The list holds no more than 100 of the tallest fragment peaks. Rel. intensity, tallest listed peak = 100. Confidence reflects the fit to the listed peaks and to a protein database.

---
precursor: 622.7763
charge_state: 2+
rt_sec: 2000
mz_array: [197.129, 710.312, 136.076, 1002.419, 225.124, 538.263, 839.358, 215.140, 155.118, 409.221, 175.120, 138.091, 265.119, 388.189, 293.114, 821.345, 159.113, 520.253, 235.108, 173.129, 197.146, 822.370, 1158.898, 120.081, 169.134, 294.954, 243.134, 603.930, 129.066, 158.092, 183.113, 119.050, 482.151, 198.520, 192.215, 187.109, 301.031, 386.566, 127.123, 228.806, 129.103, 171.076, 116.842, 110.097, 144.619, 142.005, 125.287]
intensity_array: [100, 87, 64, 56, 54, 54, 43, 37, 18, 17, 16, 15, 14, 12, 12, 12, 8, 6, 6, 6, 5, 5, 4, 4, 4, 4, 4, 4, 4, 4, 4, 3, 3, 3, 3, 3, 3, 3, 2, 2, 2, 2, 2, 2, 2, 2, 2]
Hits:
  [Acetyl]-SIYEGDESFR, very strong
PTMs: acetylation on the N-terminus | Chemical formula: C54H77N13O21 | Calculated mass: 1243.5357 Da | Backbone bonds with an ion: 6 of 9 | Protein match: RWD domain-containing protein 4 (RWDD4, Q6NW29) | Protein's organism: Homo sapiens | Neutral mass: 1243.538 Da | Residues whose order the peaks leave open: S1-I2, G5-D6, S8-F9
Labelled peaks:
175.120,y1+ +R
409.221,y3+ +SF
538.263,y4+ +E
710.312,y6+ +GD
839.358,y7+ +E
1002.419,y8+ +Y
243.134,b2+ +[Acetyl]-SI
158.092,y1-NH3+
520.253,y4-H2O+
821.345,y7-H2O+
225.124,b2-H2O+
388.189,b3-H2O+
215.140,a2+
235.108,internal SF
265.119,internal YE-CO
293.114,internal YE
120.081,imm. F
136.076,imm. Y

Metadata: Organism of origin: Homo sapiens. Proteins were proteolysed with trypsin. Fragmentation technique: HCD.